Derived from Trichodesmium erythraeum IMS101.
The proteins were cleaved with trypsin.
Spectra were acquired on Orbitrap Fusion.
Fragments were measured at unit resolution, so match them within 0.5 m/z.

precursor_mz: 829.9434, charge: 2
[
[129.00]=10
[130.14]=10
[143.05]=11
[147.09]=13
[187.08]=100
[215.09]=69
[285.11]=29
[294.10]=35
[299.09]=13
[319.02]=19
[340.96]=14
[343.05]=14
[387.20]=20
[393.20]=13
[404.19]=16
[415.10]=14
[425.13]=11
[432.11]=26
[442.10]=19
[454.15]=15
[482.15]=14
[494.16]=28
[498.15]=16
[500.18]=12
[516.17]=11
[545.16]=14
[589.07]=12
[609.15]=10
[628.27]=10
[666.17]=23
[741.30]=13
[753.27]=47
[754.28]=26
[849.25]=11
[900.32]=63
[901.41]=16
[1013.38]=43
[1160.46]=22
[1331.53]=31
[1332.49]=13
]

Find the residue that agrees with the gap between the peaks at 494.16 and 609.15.
Taking the difference yields 114.99, in agreement with aspartate (D), residue mass 115.03.

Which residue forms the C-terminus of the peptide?
K, lysine.

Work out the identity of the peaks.
147.09: y1 +K; 294.10: y2 +F; 393.20: y3 +V; 494.16: y4 +T; 609.15: y5 +D; 753.27: y7 +SG; 900.32: y8 +F; 1013.38: y9 +L; 1160.46: y10 +F; 1331.53: y12 +GN; 215.09: b2 +TL; 129.00: y1-H2O; 498.15: y9-H2O++; 482.15: b5-NH3; 628.27: b6-H2O; 741.30: b7-H2O; 187.08: a2; 666.17: y6 or y12++; 754.28: y7 isotope; 901.41: y8 isotope; 1332.49: y12 isotope

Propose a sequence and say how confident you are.
1. TLLGNFLFSGDTVFK	99%

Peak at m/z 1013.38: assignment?
Ion: y9. m/z: 1013.38. Corresponds to the last 9 residues (LFSGDTVFK), charge 1+.